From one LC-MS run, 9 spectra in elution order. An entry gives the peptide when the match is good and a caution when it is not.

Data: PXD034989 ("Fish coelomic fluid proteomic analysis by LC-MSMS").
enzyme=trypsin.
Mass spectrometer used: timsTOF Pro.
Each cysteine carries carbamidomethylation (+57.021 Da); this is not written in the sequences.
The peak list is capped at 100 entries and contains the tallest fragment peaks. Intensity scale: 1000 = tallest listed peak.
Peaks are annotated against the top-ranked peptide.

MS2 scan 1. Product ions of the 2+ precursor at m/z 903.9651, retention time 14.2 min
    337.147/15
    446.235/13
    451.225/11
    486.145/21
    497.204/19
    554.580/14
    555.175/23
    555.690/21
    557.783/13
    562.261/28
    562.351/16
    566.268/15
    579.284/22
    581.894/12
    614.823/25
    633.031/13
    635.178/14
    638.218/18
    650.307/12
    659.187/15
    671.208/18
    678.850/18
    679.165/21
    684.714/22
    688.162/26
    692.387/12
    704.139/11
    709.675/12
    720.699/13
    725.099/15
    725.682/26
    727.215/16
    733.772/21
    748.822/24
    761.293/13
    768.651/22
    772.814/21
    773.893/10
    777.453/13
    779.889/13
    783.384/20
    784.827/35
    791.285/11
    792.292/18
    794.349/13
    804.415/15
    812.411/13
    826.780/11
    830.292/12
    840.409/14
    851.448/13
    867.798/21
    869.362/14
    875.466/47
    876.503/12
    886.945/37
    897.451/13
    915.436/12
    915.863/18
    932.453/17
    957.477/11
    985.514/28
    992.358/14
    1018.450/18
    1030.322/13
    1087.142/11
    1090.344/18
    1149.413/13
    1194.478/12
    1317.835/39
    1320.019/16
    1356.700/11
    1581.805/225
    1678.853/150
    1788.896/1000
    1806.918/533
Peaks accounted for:
875.466  y7
614.823  y10^2
1356.700  y11
678.850  y11^2
1581.805  y13
1678.853  y14
451.225  b4
579.284  b5
932.453  b8
985.514  y8-H2O
557.783  y9-NH3^2
562.261  b5-NH3
915.436  b8-NH3
1806.918  parent
Candidates, best first:
1. QPPQQPQQPSYQKPR (high, 90%)

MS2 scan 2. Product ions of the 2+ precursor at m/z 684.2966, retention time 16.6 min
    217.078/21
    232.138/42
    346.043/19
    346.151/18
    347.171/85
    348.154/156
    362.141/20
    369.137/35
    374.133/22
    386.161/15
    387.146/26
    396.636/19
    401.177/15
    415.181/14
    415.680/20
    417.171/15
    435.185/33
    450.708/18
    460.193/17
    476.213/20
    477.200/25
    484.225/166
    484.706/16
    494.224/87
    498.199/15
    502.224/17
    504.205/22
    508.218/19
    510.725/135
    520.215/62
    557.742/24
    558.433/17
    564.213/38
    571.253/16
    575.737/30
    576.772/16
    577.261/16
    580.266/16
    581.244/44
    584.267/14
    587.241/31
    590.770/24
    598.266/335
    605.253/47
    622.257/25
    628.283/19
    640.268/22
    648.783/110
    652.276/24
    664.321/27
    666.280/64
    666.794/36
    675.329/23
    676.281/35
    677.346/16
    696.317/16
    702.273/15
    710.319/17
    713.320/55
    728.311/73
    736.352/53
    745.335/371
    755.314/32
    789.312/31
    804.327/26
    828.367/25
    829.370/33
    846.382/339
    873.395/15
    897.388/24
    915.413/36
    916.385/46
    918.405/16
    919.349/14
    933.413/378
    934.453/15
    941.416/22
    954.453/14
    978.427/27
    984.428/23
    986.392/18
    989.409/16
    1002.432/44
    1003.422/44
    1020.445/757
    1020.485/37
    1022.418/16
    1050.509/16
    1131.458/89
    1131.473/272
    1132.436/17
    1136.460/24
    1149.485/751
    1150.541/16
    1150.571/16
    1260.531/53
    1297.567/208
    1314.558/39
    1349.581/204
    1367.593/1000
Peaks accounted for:
232.138  y2
484.225  y4
598.266  y5
745.335  y6
846.382  y7
933.413  y8
1020.445  y9
510.725  y9^2
1149.485  y10
648.783  y11^2
348.154  b3
435.185  b4
1136.460  b10
581.244  y5-NH3
728.311  y6-NH3
828.367  y7-H2O
415.181  y7-NH3^2
916.385  y8-NH3
1002.432  y9-H2O
1131.473  y10-H2O
640.268  y11-NH3^2
417.171  b4-H2O
504.205  b5-H2O
605.253  b6-H2O
1003.422  b9-H2O
1367.593  parent
Candidates, best first:
1. AFESSTFNHDGR (very high, 99%)

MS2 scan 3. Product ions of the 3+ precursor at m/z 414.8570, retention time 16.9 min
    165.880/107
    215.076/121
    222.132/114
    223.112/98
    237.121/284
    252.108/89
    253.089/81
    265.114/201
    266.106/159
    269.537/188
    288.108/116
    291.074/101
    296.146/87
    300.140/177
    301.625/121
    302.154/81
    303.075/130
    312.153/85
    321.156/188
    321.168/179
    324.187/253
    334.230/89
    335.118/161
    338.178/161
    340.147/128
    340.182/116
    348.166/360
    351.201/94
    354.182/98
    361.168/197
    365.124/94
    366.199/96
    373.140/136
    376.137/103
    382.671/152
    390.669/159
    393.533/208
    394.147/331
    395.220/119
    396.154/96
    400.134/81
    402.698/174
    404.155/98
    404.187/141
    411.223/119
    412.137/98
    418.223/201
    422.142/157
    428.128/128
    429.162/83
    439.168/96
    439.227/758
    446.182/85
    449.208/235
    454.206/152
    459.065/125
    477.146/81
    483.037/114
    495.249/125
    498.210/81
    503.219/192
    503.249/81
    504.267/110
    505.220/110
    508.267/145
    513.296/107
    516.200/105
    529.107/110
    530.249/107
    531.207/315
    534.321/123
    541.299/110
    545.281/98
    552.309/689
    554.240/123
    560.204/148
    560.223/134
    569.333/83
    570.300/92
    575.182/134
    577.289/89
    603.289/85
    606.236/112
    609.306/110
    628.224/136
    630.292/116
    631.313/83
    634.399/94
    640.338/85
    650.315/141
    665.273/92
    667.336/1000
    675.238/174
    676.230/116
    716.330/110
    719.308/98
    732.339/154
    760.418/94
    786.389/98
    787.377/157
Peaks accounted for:
338.178  y2
439.227  y3
552.309  y4
667.336  y5
402.698  y6^2
439.168  b3
321.156  y2-NH3
650.315  y5-NH3
786.389  y6-H2O
787.377  y6-NH3
Candidates, best first:
1. WDHHDITYR (very high, 98%)

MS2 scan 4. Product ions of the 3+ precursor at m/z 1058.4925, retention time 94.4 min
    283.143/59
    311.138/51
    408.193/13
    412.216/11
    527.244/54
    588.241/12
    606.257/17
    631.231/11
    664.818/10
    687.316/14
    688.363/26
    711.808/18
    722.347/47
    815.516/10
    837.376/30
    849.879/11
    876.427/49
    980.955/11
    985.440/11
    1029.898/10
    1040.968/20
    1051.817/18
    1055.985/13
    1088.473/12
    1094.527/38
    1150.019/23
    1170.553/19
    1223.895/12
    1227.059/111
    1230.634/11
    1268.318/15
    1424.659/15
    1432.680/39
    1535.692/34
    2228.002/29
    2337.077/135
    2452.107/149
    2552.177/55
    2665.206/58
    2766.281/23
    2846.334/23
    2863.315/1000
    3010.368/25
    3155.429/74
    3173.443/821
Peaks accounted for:
688.363  y6
876.427  y8
1094.527  y10
664.818  y12^2
2337.077  y20
2452.107  y21
2665.206  y23
2766.281  y24
2863.315  y25
3010.368  y26
311.138  b2
408.193  b3
722.347  b6
837.376  b7
2846.334  y25-NH3
606.257  b5-NH3
283.143  a2
3173.443  parent
412.216  PTNV internal
527.244  PTNVD internal
Candidates, best first:
1. YFPTNVDPCLCDHLIYAFAGMANNEIK (high, 90%)

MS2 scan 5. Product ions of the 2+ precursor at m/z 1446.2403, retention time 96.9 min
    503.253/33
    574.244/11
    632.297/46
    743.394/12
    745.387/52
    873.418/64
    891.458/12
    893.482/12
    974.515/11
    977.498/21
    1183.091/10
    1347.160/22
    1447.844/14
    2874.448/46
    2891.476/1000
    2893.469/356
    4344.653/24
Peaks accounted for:
503.253  y4
632.297  y5
745.387  y6
1347.160  y23^2
743.394  b7
977.498  b9
873.418  b8-NH3
2891.476  parent
Candidates, best first:
1. VVTLDTNFSPVNQLYNIVELEDVNR (high, 90%)

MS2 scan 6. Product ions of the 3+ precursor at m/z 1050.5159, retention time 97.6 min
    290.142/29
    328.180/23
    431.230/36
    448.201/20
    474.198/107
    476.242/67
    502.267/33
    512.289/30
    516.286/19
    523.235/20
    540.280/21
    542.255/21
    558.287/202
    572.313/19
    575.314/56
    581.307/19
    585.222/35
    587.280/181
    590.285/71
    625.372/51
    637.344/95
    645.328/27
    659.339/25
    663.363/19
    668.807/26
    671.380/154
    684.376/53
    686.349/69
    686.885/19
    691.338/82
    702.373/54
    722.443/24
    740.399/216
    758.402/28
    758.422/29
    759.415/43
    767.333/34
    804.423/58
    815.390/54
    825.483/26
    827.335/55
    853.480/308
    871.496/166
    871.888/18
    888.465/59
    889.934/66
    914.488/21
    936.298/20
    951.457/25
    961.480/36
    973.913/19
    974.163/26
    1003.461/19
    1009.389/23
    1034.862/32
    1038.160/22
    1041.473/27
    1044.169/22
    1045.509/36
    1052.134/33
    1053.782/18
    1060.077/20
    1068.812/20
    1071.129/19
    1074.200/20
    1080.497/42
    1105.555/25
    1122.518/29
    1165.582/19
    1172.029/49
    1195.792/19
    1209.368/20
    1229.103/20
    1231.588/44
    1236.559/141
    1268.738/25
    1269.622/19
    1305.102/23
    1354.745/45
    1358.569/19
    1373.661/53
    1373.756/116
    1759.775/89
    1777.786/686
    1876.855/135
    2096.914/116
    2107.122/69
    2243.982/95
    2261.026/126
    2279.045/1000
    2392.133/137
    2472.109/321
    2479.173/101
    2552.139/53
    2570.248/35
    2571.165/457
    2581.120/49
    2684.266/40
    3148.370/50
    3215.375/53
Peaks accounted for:
290.142  y2
476.242  y4
590.285  y5
691.338  y6
804.423  y7
951.457  y8
1080.497  y9
1777.786  y15
1876.855  y16
2279.045  y20
2392.133  y21
2479.173  y22
558.287  b5
671.380  b6
758.402  b7
871.496  b8
1373.661  y12-CH4SO
767.333  y13-H2O^2
1759.775  y15-H2O
1003.461  y17-H2O^2
2261.026  y20-H2O
1231.588  y22-NH3^2
540.280  b5-H2O
740.399  b7-H2O
853.480  b8-H2O
1354.745  b13-H2O
502.267  PTGFV internal
Candidates, best first:
1. MVVLDISLPTGFVPENEDLEM[Oxidation]LTNSVDR (high, 90%)

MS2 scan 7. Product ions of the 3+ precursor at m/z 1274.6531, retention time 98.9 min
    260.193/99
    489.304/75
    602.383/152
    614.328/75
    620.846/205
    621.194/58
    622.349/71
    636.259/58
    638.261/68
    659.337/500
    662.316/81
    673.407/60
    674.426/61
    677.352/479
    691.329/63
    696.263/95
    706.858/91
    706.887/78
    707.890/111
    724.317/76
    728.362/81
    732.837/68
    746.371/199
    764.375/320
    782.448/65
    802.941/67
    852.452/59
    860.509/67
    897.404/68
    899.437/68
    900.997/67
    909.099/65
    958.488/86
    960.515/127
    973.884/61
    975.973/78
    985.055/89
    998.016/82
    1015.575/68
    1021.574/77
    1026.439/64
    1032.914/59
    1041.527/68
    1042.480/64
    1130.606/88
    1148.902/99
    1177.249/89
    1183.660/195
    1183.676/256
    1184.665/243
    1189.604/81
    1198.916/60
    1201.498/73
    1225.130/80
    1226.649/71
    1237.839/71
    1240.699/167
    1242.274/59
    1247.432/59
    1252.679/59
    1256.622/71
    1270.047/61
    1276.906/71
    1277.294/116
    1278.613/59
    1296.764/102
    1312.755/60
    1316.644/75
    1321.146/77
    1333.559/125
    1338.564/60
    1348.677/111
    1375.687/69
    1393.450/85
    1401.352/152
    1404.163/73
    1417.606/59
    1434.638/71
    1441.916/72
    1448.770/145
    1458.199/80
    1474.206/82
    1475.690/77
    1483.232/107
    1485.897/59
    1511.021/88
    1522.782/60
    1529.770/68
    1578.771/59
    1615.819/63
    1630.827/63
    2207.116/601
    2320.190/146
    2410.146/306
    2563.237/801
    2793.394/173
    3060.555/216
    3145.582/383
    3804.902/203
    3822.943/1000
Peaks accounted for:
260.193  y2
489.304  y4
602.383  y5
1015.575  y10
1183.676  y12
1240.699  y13
620.846  y13^2
706.887  y15^2
2207.116  y21
2320.190  y22
2563.237  y24
1529.770  y29^2
3145.582  y30
677.352  b6
764.375  b7
960.515  b9
1130.606  b11
1615.819  b15
2410.146  b21
659.337  b6-H2O
746.371  b7-H2O
Candidates, best first:
1. DFSLTISPVAVEDQLPFYCQVTAGPAGVGEAITQLK (high, 90%)

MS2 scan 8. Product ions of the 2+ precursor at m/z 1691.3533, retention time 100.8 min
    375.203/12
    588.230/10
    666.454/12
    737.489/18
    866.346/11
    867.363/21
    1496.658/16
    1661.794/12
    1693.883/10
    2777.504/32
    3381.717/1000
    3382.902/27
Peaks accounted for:
666.454  y6
737.489  y7
866.346  b7
1496.658  b12
588.230  b5-H2O
3381.717  parent
Candidates, best first:
1. VEDFDPYPCLPYPPIIEEELEVAPLPVLK (low, 60%)

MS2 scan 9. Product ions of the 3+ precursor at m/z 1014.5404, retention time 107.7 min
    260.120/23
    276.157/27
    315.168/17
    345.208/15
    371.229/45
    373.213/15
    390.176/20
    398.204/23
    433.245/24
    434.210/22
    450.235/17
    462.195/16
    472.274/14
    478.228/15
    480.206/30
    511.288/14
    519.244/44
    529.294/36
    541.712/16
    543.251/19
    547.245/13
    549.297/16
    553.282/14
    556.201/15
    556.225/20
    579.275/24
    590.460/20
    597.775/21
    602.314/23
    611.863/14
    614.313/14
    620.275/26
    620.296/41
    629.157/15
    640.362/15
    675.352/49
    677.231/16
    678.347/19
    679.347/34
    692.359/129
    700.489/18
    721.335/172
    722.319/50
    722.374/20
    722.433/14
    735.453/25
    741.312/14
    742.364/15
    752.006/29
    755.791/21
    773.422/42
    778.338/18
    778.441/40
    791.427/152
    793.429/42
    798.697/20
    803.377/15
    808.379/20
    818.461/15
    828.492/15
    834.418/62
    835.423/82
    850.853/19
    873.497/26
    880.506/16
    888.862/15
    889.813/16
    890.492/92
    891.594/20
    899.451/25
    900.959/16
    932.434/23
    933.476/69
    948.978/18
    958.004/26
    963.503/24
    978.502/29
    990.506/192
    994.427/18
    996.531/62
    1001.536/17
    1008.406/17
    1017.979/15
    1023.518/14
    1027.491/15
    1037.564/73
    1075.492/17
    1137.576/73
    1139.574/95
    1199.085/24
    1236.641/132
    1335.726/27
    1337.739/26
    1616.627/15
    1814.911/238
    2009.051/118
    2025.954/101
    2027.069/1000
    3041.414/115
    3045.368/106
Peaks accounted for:
371.229  b4
472.274  b5
529.294  b6
692.359  b7
791.427  b8
890.492  b9
1037.564  b10
2009.051  b19
511.288  b6-H2O
773.422  b8-H2O
Candidates, best first:
1. IVTGTGYVVFGVITTENEKKSFPASLQR (high, 90%)